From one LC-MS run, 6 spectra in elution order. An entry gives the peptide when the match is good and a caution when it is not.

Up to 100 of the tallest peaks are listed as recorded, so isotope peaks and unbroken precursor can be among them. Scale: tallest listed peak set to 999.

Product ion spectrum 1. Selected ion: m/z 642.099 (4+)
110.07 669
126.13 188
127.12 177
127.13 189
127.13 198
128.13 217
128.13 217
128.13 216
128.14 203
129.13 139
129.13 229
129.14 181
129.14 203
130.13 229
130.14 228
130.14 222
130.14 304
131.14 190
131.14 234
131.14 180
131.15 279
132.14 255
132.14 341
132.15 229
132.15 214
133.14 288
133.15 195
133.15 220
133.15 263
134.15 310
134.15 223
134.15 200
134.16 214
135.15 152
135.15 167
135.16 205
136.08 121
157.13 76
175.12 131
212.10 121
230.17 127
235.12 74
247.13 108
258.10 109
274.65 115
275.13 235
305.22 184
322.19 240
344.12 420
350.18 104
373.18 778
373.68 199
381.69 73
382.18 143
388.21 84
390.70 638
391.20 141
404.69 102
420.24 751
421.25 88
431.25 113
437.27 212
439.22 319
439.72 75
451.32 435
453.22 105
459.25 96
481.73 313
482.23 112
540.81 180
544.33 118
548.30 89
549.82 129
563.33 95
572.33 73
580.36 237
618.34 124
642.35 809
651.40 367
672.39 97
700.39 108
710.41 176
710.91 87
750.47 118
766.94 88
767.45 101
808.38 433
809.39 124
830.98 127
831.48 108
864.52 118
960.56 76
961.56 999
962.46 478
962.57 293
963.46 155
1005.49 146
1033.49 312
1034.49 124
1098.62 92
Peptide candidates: {"(tmtpro)-DQN(-nh3)YPGAIAIHHPNVAEK(tmtpro)": "favoured"}
Assigned peaks: 961.56 -> y(6), 420.24 -> b(1), 110.07 -> imm(H), 962.46 -> b(6), 451.32 -> y(1), 808.38 -> b(4), 651.40 -> y(3), 132.14 -> tag reporter, 1033.49 -> b(7), 134.15 -> tag reporter, 130.14 -> tag reporter, 962.57 -> y(6) isotope, 133.14 -> tag reporter, 131.15 -> tag reporter, 133.15 -> tag reporter, 132.14 -> tag reporter, 322.19 -> AIH internal, 580.36 -> y(2), 275.13 -> HH internal, 131.14 -> tag reporter, 129.13 -> tag reporter, 132.15 -> tag reporter, 130.13 -> tag reporter, 130.14 -> tag reporter, 134.15 -> tag reporter, 130.14 -> tag reporter, 133.15 -> tag reporter, 128.13 -> tag reporter, 128.13 -> tag reporter, 128.13 -> tag reporter, 134.16 -> tag reporter, 132.15 -> tag reporter, 135.16 -> tag reporter, 128.14 -> tag reporter, 129.14 -> tag reporter, 134.15 -> tag reporter, 127.13 -> tag reporter, 133.15 -> tag reporter, 131.14 -> tag reporter, 127.13 -> tag reporter, 126.13 -> tag reporter, 305.22 -> tag ion, 129.14 -> tag reporter, 540.81 -> y(7)-18^2, 131.14 -> tag reporter, 127.12 -> tag reporter, 710.41 -> y(10)^2, 135.15 -> tag reporter, 963.46 -> b(6) isotope, 135.15 -> tag reporter, 1005.49 -> a(7), 129.13 -> tag reporter, 549.82 -> y(7)^2, 830.98 -> y(13)^2, 809.39 -> b(4) isotope, 618.34 -> y(8)^2, 1034.49 -> b(7) isotope, 212.10 -> PN internal, 136.08 -> imm(Y), 750.47 -> y(4), 864.52 -> y(5), 247.13 -> HH-28 internal, 831.48 -> y(13)^2 isotope, 767.45 -> y(11)^2 isotope, 459.25 -> AIHH internal, 1098.62 -> y(7), 548.30 -> b(2), 421.25 -> b(1) isotope, 766.94 -> y(11)^2, 710.91 -> y(10)^2 isotope, 388.21 -> IHH internal, 235.12 -> HP internal

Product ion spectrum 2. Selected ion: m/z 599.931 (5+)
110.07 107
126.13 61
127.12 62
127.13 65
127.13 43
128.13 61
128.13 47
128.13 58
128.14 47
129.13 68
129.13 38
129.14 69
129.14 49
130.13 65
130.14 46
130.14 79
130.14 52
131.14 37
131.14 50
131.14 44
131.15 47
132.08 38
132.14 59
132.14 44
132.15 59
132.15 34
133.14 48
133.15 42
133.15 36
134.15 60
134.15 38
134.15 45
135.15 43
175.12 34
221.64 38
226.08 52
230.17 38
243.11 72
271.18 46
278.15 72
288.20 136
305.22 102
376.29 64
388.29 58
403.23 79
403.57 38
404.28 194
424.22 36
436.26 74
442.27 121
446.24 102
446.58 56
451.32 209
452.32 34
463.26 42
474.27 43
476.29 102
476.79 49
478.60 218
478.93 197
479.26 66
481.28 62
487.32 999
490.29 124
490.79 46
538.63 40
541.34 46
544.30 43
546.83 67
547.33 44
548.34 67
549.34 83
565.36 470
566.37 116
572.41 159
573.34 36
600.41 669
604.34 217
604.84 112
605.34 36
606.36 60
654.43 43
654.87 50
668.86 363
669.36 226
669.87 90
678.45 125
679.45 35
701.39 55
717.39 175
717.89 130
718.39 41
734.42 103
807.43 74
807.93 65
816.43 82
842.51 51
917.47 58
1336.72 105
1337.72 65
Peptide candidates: {"(tmtpro)-HVLTSHIDEPPTQNQSDLLNK(tmtpro) as its M+1 isotope": "secure"}
Assigned peaks: 565.36 -> y(2), 668.86 -> b(9)^2, 669.36 -> b(9)^2 isotope, 478.60 -> b(10)^3, 604.34 -> b(8)^2, 451.32 -> y(1), 478.93 -> b(10)^3 isotope, 717.39 -> b(10)^2, 717.89 -> b(10)^2 isotope, 678.45 -> y(3), 490.29 -> b(6)^2, 442.27 -> b(1), 566.37 -> y(2) isotope, 604.84 -> b(8)^2 isotope, 110.07 -> imm(H), 1336.72 -> b(9), 446.24 -> b(9)^3, 305.22 -> tag ion, 669.87 -> b(9)^2 2nd isotope, 549.34 -> y(2)-17 isotope, 403.23 -> b(8)^3, 130.14 -> tag reporter, 807.43 -> b(12)-18^2, 243.11 -> QN internal, 129.14 -> tag reporter, 129.13 -> tag reporter, 548.34 -> y(2)-17, 546.83 -> b(7)^2, 479.26 -> b(10)^3 2nd isotope, 807.93 -> b(12)-18^2 isotope, 130.13 -> tag reporter, 127.13 -> tag reporter, 1337.72 -> b(9) isotope, 481.28 -> b(6)-18^2, 127.12 -> tag reporter, 128.13 -> tag reporter, 126.13 -> tag reporter, 134.15 -> tag reporter, 132.15 -> tag reporter, 132.14 -> tag reporter, 128.13 -> tag reporter, 446.58 -> b(9)^3 isotope, 130.14 -> tag reporter, 842.51 -> b(5), 131.14 -> tag reporter, 129.14 -> tag reporter, 133.14 -> tag reporter, 128.13 -> tag reporter, 131.15 -> tag reporter, 128.14 -> tag reporter, 490.79 -> b(6)^2 isotope, 130.14 -> tag reporter, 541.34 -> b(2), 271.18 -> b(2)^2, 134.15 -> tag reporter, 547.33 -> b(7)^2 isotope, 131.14 -> tag reporter, 132.14 -> tag reporter, 135.15 -> tag reporter, 654.43 -> b(3), 127.13 -> tag reporter, 133.15 -> tag reporter, 718.39 -> b(10)^2 2nd isotope, 221.64 -> b(1)^2, 403.57 -> b(8)^3 isotope, 129.13 -> tag reporter, 134.15 -> tag reporter, 131.14 -> tag reporter, 605.34 -> b(8)^2 2nd isotope, 424.22 -> PPTQ internal, 133.15 -> tag reporter, 679.45 -> y(3) isotope, 452.32 -> y(1) isotope, 132.15 -> tag reporter

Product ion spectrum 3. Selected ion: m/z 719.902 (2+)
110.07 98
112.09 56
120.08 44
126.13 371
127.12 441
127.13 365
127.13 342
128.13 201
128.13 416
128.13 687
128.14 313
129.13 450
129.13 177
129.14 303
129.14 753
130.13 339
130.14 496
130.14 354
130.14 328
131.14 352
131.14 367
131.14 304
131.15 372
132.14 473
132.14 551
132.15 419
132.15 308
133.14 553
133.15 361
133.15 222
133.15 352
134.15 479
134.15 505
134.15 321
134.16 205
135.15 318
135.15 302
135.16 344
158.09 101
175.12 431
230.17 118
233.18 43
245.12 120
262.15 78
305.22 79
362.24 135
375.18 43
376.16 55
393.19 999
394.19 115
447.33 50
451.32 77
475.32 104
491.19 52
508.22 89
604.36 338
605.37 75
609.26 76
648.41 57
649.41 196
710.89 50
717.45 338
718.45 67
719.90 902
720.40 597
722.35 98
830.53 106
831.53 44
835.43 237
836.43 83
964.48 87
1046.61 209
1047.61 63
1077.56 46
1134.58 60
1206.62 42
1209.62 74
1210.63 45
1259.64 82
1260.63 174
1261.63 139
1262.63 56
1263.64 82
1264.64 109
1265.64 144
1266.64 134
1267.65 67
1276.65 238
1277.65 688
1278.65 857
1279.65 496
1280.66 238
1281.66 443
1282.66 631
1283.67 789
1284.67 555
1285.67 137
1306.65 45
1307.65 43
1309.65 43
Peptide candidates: {"(tmtpro)-GIEILTDMSR": "secure"}
Assigned peaks: 393.19 -> y(3), 719.90 -> parent^2, 129.14 -> tag reporter, 128.13 -> tag reporter, 720.40 -> parent^2 isotope, 133.14 -> tag reporter, 132.14 -> tag reporter, 134.15 -> tag reporter, 130.14 -> tag reporter, 134.15 -> tag reporter, 132.14 -> tag reporter, 129.13 -> tag reporter, 127.12 -> tag reporter, 175.12 -> y(1), 132.15 -> tag reporter, 128.13 -> tag reporter, 131.15 -> tag reporter, 126.13 -> tag reporter, 131.14 -> tag reporter, 127.13 -> tag reporter, 133.15 -> tag reporter, 130.14 -> tag reporter, 133.15 -> tag reporter, 131.14 -> tag reporter, 135.16 -> tag reporter, 127.13 -> tag reporter, 130.13 -> tag reporter, 717.45 -> b(4), 604.36 -> b(3), 130.14 -> tag reporter, 134.15 -> tag reporter, 135.15 -> tag reporter, 128.14 -> tag reporter, 132.15 -> tag reporter, 131.14 -> tag reporter, 129.14 -> tag reporter, 135.15 -> tag reporter, 835.43 -> y(7), 133.15 -> tag reporter, 1046.61 -> b(7), 134.16 -> tag reporter, 128.13 -> tag reporter, 129.13 -> tag reporter, 362.24 -> b(1), 245.12 -> y(2)-17, 394.19 -> y(3) isotope, 830.53 -> b(5), 475.32 -> b(2), 158.09 -> y(1)-17, 722.35 -> y(6), 508.22 -> y(4), 964.48 -> y(8), 836.43 -> y(7) isotope, 305.22 -> tag ion, 262.15 -> y(2), 609.26 -> y(5), 605.37 -> b(3) isotope, 718.45 -> b(4) isotope, 1047.61 -> b(7) isotope, 112.09 -> imm(R-17), 376.16 -> y(3)-17, 491.19 -> y(4)-17, 447.33 -> a(2), 710.89 -> parent-18^2, 1077.56 -> y(9), 831.53 -> b(5) isotope, 375.18 -> y(3)-18

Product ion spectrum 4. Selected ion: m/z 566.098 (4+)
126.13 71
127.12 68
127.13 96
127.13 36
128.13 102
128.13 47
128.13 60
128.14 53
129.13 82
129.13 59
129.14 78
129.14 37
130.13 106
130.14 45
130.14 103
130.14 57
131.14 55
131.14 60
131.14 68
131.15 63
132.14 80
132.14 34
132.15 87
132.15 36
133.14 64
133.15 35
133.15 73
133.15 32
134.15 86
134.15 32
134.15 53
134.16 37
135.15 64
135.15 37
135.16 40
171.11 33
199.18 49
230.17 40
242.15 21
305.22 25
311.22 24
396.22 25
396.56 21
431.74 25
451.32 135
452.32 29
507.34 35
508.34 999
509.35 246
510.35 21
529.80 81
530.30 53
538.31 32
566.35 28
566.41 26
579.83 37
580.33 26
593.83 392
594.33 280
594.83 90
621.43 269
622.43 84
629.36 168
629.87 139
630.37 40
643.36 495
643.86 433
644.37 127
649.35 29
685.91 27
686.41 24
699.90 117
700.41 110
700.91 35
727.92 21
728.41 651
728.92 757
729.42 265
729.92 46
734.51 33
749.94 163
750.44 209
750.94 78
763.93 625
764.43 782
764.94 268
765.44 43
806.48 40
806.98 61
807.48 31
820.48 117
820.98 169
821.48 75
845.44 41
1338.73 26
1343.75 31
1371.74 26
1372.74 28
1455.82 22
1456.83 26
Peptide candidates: {"(tmtpro)-SQEGRPVQVIGALIGK(tmtpro) as its M+1 isotope": "secure"}
Assigned peaks: 508.34 -> y(2), 764.43 -> b(12)^2 isotope, 728.92 -> b(11)^2 isotope, 728.41 -> b(11)^2, 763.93 -> b(12)^2, 643.36 -> b(9)^2, 643.86 -> b(9)^2 isotope, 593.83 -> b(8)^2, 594.33 -> b(8)^2 isotope, 621.43 -> y(3), 764.94 -> b(12)^2 2nd isotope, 729.42 -> b(11)^2 2nd isotope, 509.35 -> y(2) isotope, 820.98 -> b(13)^2 isotope, 451.32 -> y(1), 644.37 -> b(9)^2 2nd isotope, 699.90 -> b(10)^2, 820.48 -> b(13)^2, 700.41 -> b(10)^2 isotope, 130.13 -> tag reporter, 130.14 -> tag reporter, 128.13 -> tag reporter, 127.13 -> tag reporter, 594.83 -> b(8)^2 2nd isotope, 132.15 -> tag reporter, 134.15 -> tag reporter, 622.43 -> y(3) isotope, 129.13 -> tag reporter, 529.80 -> b(7)^2, 132.14 -> tag reporter, 129.14 -> tag reporter, 821.48 -> b(13)^2 2nd isotope, 133.15 -> tag reporter, 126.13 -> tag reporter, 127.12 -> tag reporter, 131.14 -> tag reporter, 135.15 -> tag reporter, 133.14 -> tag reporter, 131.15 -> tag reporter, 131.14 -> tag reporter, 128.13 -> tag reporter, 129.13 -> tag reporter, 130.14 -> tag reporter, 131.14 -> tag reporter, 134.15 -> tag reporter, 530.30 -> b(7)^2 isotope, 128.14 -> tag reporter, 128.13 -> tag reporter, 729.92 -> b(11)^2 3rd isotope, 130.14 -> tag reporter, 765.44 -> b(12)^2 3rd isotope, 845.44 -> b(5)-17, 135.16 -> tag reporter, 134.16 -> tag reporter, 135.15 -> tag reporter, 129.14 -> tag reporter, 132.15 -> tag reporter, 127.13 -> tag reporter, 700.91 -> b(10)^2 2nd isotope, 133.15 -> tag reporter, 132.14 -> tag reporter, 171.11 -> IG internal, 734.51 -> y(4), 134.15 -> tag reporter, 133.15 -> tag reporter, 452.32 -> y(1) isotope, 649.35 -> b(3), 1456.83 -> b(11) isotope, 431.74 -> b(5)^2, 305.22 -> tag ion, 311.22 -> y(3)^2, 1455.82 -> b(11), 242.15 -> IGA internal, 510.35 -> y(2) 2nd isotope

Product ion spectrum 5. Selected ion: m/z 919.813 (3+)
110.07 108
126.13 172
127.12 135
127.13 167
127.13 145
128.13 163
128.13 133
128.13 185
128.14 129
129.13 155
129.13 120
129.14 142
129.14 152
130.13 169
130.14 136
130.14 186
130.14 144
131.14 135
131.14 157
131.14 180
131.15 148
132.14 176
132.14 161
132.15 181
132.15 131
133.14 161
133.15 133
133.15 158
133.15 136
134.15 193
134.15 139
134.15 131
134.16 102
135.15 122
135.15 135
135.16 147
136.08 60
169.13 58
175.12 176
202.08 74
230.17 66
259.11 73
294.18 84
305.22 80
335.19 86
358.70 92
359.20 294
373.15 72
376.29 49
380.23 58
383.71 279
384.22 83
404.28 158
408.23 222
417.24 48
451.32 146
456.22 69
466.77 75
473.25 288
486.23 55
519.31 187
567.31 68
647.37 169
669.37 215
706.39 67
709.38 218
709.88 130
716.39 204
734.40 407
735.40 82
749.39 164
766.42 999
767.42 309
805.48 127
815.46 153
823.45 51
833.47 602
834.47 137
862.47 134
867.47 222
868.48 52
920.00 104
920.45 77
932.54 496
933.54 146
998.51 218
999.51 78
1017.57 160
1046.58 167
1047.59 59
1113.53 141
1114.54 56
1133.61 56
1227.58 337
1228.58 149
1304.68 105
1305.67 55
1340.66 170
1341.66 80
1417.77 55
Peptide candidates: {"(tmtpro)-VDQSVVNSGNLLNDMTPPVNPSR": "secure"}
Assigned peaks: 766.42 -> y(7), 833.47 -> b(5), 932.54 -> b(6), 734.40 -> b(4), 1227.58 -> y(11), 767.42 -> y(7) isotope, 359.20 -> y(3), 473.25 -> y(4), 383.71 -> y(7)^2, 867.47 -> y(8), 998.51 -> y(9), 669.37 -> y(6), 716.39 -> b(4)-18, 134.15 -> tag reporter, 519.31 -> b(2), 130.14 -> tag reporter, 128.13 -> tag reporter, 132.15 -> tag reporter, 131.14 -> tag reporter, 132.14 -> tag reporter, 175.12 -> y(1), 126.13 -> tag reporter, 1340.66 -> y(12), 647.37 -> b(3), 130.13 -> tag reporter, 127.13 -> tag reporter, 1046.58 -> b(7), 749.39 -> y(7)-17, 128.13 -> tag reporter, 132.14 -> tag reporter, 133.14 -> tag reporter, 404.28 -> b(1), 133.15 -> tag reporter, 131.14 -> tag reporter, 129.13 -> tag reporter, 815.46 -> b(5)-18, 129.14 -> tag reporter, 1228.58 -> y(11) isotope, 131.15 -> tag reporter, 135.16 -> tag reporter, 933.54 -> b(6) isotope, 127.13 -> tag reporter, 130.14 -> tag reporter, 129.14 -> tag reporter, 1113.53 -> y(10), 134.15 -> tag reporter, 834.47 -> b(5) isotope, 133.15 -> tag reporter, 130.14 -> tag reporter, 135.15 -> tag reporter, 127.12 -> tag reporter, 131.14 -> tag reporter, 128.13 -> tag reporter, 133.15 -> tag reporter, 132.15 -> tag reporter, 134.15 -> tag reporter, 128.14 -> tag reporter, 805.48 -> a(5), 135.15 -> tag reporter, 129.13 -> tag reporter, 1304.68 -> b(10), 134.16 -> tag reporter, 335.19 -> y(6)^2, 294.18 -> PPV internal, 384.22 -> y(7)^2 isotope, 735.40 -> b(4) isotope, 305.22 -> tag ion, 1341.66 -> y(12) isotope, 999.51 -> y(9) isotope, 202.08 -> NS internal, 259.11 -> NSG internal, 373.15 -> NSGN internal, 456.22 -> y(4)-17, 1047.59 -> b(7) isotope, 1133.61 -> b(8), 1114.54 -> y(10) isotope, 1305.67 -> b(10) isotope, 1417.77 -> b(11), 376.29 -> a(1)

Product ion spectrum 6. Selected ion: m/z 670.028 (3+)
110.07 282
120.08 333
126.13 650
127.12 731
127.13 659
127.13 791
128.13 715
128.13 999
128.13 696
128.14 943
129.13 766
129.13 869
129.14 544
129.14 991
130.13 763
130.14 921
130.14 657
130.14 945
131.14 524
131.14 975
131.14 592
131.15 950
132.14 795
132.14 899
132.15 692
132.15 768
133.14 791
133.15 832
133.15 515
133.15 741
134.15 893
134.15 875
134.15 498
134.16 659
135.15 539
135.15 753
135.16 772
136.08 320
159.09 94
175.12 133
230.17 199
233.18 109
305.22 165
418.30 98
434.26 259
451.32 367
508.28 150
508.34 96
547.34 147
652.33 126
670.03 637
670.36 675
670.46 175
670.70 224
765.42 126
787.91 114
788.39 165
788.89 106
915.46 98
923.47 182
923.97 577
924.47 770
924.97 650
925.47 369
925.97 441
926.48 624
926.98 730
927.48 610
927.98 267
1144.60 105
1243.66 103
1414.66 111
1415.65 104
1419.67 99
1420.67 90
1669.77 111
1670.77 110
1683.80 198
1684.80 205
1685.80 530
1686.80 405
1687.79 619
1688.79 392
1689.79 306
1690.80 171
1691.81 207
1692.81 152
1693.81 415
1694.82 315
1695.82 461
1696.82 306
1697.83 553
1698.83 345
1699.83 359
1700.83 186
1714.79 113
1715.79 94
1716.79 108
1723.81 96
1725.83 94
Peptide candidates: {"(tmtpro)-ESMLVEWEQVK(tmtpro), carrying a sodium ion in place of a proton (+21.982 Da) at an undetermined site": "probable"}
Assigned peaks: 128.13 -> tag reporter, 129.14 -> tag reporter, 131.14 -> tag reporter, 131.15 -> tag reporter, 130.14 -> tag reporter, 128.14 -> tag reporter, 130.14 -> tag reporter, 132.14 -> tag reporter, 134.15 -> tag reporter, 134.15 -> tag reporter, 129.13 -> tag reporter, 133.15 -> tag reporter, 132.14 -> tag reporter, 133.14 -> tag reporter, 127.13 -> tag reporter, 135.16 -> tag reporter, 132.15 -> tag reporter, 129.13 -> tag reporter, 130.13 -> tag reporter, 135.15 -> tag reporter, 133.15 -> tag reporter, 127.12 -> tag reporter, 128.13 -> tag reporter, 128.13 -> tag reporter, 132.15 -> tag reporter, 670.36 -> parent^3 isotope, 134.16 -> tag reporter, 127.13 -> tag reporter, 130.14 -> tag reporter, 126.13 -> tag reporter, 670.03 -> parent^3, 131.14 -> tag reporter, 129.14 -> tag reporter, 135.15 -> tag reporter, 131.14 -> tag reporter, 133.15 -> tag reporter, 134.15 -> tag reporter, 451.32 -> y(1), 434.26 -> b(1), 670.70 -> parent^3 2nd isotope, 305.22 -> tag ion, 508.28 -> y(5)^2, 765.42 -> b(4), 652.33 -> b(3), 787.91 -> y(10)^2, 1144.60 -> y(6), 1243.66 -> y(7), 159.09 -> imm(W)

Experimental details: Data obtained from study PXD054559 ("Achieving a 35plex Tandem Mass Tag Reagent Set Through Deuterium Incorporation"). Sample: Homo sapiens. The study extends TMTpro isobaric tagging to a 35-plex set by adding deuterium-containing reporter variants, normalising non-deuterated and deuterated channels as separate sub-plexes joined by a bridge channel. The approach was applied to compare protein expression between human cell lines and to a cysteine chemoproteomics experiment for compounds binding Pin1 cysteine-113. Sample conditions: material: cells. Peptides were produced with trypsin as the protease. Fragmented by HCD.